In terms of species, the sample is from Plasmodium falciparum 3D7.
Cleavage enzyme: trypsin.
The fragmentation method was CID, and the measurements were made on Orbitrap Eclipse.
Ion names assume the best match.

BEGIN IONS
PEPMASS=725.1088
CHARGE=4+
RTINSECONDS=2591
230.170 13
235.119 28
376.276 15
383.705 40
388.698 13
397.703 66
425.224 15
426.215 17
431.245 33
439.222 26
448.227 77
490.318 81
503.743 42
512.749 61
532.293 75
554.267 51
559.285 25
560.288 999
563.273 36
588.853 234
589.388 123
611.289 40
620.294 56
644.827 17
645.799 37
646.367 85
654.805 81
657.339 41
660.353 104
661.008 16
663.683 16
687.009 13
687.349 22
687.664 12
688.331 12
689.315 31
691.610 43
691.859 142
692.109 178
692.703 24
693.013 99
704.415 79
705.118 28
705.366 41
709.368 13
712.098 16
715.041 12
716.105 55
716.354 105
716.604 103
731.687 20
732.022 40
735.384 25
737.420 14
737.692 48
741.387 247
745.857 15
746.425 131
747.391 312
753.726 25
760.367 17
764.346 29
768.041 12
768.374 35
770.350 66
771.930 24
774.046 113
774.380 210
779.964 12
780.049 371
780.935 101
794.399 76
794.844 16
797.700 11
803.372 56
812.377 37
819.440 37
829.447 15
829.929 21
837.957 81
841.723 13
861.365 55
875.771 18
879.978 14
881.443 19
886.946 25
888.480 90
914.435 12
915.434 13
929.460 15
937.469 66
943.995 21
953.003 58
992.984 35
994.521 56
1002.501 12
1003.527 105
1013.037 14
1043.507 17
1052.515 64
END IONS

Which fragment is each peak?
mz,ion
376.276,y1
490.318,y2
589.388,y3
704.415,y4
819.440,y5
588.853,y6^2
646.367,y7^2
746.425,y9^2
829.929,y10^2
886.946,y11^2
937.469,y12^2
1052.515,y14^2
780.049,y16^3
431.245,b2
560.288,b3
657.339,b4
794.399,b5
397.703,b5^2
448.227,b6^2
512.749,b7^2
563.273,b8^2
620.294,b9^2
861.365,b13^2
770.350,b16^3
803.372,b17^3
737.420,y9-H2O^2
780.935,y10-H3PO4^2
837.957,y11-H3PO4^2
888.480,y12-H3PO4^2
953.003,y13-H3PO4^2
992.984,y13-H2O^2
1003.527,y14-H3PO4^2
1043.507,y14-H2O^2
388.698,b5-H2O^2
439.222,b6-H2O^2
503.743,b7-H2O^2
554.267,b8-H2O^2
611.289,b9-H2O^2
654.805,b10-H3PO4^2
794.844,b12-H2O^2
812.377,b13-H3PO4^2
532.293,a3
235.119,internal PH
230.170,whole tag

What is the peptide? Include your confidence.
(+229.16)-SNEPHTETNS(+79.97)SIDK(+229.16)DDVNK(+229.16)
Est. probability: 90%
Other contenders: (+229.16)-SNEPHTETNSS(+79.97)IDK(+229.16)DDVNK(+229.16), 10%
Same sequence; the site is what is uncertain.

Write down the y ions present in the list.
y1, y2, y3, y4, y5, y6, y7, y9, y10, y11, y12, y14 and y16.